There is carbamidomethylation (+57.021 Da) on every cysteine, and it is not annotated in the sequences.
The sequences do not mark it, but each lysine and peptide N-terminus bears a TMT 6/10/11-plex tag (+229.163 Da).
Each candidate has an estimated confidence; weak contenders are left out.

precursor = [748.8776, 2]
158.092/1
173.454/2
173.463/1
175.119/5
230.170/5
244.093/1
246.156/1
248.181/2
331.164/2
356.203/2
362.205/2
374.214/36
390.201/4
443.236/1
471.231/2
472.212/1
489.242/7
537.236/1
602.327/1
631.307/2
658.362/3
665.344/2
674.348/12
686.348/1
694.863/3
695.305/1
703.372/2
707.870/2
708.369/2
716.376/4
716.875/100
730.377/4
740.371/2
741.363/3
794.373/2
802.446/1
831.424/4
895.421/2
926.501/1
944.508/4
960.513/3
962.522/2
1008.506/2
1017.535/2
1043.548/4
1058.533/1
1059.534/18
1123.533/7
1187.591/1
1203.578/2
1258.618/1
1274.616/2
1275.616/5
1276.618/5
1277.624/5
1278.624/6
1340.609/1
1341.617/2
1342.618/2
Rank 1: CM[+15.9949]GTVTLN[+0.9840]QAR [almost certain, 99%]
Chemical formula: C57[13C]4H106N17[15N]O21S2 | Precursor error: +5.4 ppm | Protein: Cathelicidin antimicrobial peptide (CAMP, P49913) | Species: Homo sapiens | Measured neutral mass: 1495.741 Da | Order not shown by the fragments: G3-T4
What each peak is:
158.092/1 "y1-NH3"
173.454/2 "?"
173.463/1 "?"
175.119/5 "y1"
230.170/5 "cleaved tag"
244.093/1 "?"
246.156/1 "y2"
248.181/2 "?"
331.164/2 "?"
356.203/2 "y3-H2O"
362.205/2 "a1"
374.214/36 "y3"
390.201/4 "b1"
443.236/1 "?"
471.231/2 "y4-H2O"
472.212/1 "y4-NH3"
489.242/7 "y4"
537.236/1 "b2"
602.327/1 "y5"
631.307/2 "b4-CH4SO"
658.362/3 "?"
665.344/2 "?"
674.348/12 "?"
686.348/1 "y6-NH3"
694.863/3 "?"
695.305/1 "b4"
703.372/2 "y6"
707.870/2 "?"
708.369/2 "?"
716.376/4 "?"
716.875/100 "precursor-CH4SO(2+)"
730.377/4 "b5-CH4SO"
740.371/2 "?"
741.363/3 "?"
794.373/2 "b5"
802.446/1 "y7"
831.424/4 "b6-CH4SO"
895.421/2 "b6"
926.501/1 "?"
944.508/4 "b7-CH4SO"
960.513/3 "y9"
962.522/2 "?"
1008.506/2 "b7"
1017.535/2 "?"
1043.548/4 "y10-CH4SO"
1058.533/1 "?"
1059.534/18 "b8-CH4SO"
1123.533/7 "b8"
1187.591/1 "b9-CH4SO"
1203.578/2 "?"
1258.618/1 "?"
1274.616/2 "?"
1275.616/5 "?"
1276.618/5 "?"
1277.624/5 "?"
1278.624/6 "?"
1340.609/1 "?"
1341.617/2 "?"
1342.618/2 "?"

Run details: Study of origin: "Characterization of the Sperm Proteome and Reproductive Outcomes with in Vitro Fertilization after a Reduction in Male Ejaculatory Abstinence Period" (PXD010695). The sample was sourced from Homo sapiens. Conditions of this sample: material: sperm from semen; clinical group: normal. Digestion: trypsin. The measurements used Orbitrap Fusion as the mass spectrometer and HCD for fragmentation.